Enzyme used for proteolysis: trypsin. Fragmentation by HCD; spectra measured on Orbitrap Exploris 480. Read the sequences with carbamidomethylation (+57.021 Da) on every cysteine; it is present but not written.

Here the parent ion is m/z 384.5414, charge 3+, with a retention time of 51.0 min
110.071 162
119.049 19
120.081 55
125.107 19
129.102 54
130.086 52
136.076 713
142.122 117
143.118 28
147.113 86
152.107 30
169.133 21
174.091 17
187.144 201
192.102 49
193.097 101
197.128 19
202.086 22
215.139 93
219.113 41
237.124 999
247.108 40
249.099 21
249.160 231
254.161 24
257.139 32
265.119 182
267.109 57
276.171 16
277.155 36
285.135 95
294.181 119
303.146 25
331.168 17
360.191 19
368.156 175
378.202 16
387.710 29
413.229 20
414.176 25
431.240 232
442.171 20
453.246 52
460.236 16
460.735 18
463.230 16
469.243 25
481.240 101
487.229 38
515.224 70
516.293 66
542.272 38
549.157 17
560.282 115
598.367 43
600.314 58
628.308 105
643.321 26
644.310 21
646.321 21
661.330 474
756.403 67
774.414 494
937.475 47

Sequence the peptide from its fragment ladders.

The precursor at m/z 384.5414 with charge 3+ has a neutral mass of 1150.602 Da.

The y series goes from the C-terminus, and its starting value is water plus a proton (19.018):
y1 147.113: +128.095 = K
y2 294.181: +147.068 = F
y3 431.240: +137.059 = H
y4 560.282: +129.042 = E
y5 661.330: +101.048 = T
y6 774.414: +113.084 = L/I
y7 937.475: +163.061 = Y
The last y ion falls 214.13 short of MH+, which corresponds to a gap, perhaps L/I + T

b-ion ladder, read starting at the N-terminus, from a single proton (1.007):
b2 215.139: +214.132 = a gap, perhaps L/I + T
b3 378.202: +163.063 = Y

That gives [214.132 Da]YLTEHFK; these steps do not settle the rest. Any L could be I.

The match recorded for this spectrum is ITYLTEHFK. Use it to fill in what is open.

IT accounts for the 214.132 gap (calc. 214.132).
Its calculated mass is 1150.602 Da, and the precursor gives 1150.602.

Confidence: 0.99
Fragment ions: immonium H (110.071); immonium F (120.081); y1-H2O (129.102); y1-NH3 (130.086); immonium Y (136.076); y1 (147.113); a2 (187.144); b2-H2O (197.128); b2 (215.139); internal-TY-CO (237.124); internal-TY-H2O (247.108); internal-EH-H2O (249.099); internal-HF-CO (257.139); internal-TY (265.119); internal-EH (267.109); y2-H2O (276.171); y2-NH3 (277.155); internal-HF (285.135); y2 (294.181); y5++ (331.168); b3-H2O (360.191); internal-TEH (368.156); b3 (378.202); y6++ (387.710); y3-H2O (413.229); internal-EHF (414.176); y3 (431.240); y7-H2O++ (460.236); y7-H2O++ iso1 (460.735); y7++ (469.243); internal-LTEH (481.240); internal-TEHF (515.224); y4-H2O (542.272); y4 (560.282); y5-H2O (643.321); y5-NH3 (644.310); y5 (661.330); y6-H2O (756.403); y6 (774.414); y7 (937.475)